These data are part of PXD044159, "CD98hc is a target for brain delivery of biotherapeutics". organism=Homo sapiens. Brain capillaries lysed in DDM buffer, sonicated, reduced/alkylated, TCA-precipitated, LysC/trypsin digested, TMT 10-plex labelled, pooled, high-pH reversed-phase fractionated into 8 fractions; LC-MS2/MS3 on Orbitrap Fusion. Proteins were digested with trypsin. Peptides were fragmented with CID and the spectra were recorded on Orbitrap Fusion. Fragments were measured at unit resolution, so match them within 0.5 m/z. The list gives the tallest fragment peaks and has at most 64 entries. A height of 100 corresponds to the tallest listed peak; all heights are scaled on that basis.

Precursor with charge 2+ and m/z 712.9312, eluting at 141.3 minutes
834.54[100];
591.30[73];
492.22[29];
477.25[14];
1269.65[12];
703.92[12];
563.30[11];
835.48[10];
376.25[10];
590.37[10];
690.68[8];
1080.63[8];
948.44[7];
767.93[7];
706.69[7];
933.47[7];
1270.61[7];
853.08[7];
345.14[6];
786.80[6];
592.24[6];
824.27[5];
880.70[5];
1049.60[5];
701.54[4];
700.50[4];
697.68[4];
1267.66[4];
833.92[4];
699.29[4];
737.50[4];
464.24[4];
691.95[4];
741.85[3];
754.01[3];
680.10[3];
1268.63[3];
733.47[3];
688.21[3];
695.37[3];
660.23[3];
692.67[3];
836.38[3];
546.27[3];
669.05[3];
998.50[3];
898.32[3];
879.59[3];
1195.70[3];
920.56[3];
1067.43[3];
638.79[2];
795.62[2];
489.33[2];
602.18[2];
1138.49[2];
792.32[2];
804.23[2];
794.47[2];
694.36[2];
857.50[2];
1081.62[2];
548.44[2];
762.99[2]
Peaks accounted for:
y1 +K(tmt) 376.25
y2 +T 477.25
y3 +I 590.37
y4 +F 737.50
y5 +P 834.54
y6 +V 933.47
y7 +F 1080.63
b1 +(tmt)-D 345.14
b2 +F 492.22
b3 +V 591.30
b6 +PFI 948.44
b7 +T 1049.60
a2 464.24
a3 563.30
a6 920.56
precursor-H2O 2+ 703.92
b3 13C 592.24
y7 13C 1081.62
Sequence: (tmt)-DFVPFITK(tmt) (high, 99%)
Modified residues: a TMT 6/10/11-plex tag on the N-terminus and a TMT 6/10/11-plex tag on K8
Error: -0.2 ppm
Matched intensity: 63%
Backbone bonds with an ion: 7 of 7
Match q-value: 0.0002
From protein: Tuberin (TSC2, P49815)
Measured neutral mass: 1423.848 Da
Residues whose order the peaks leave open: none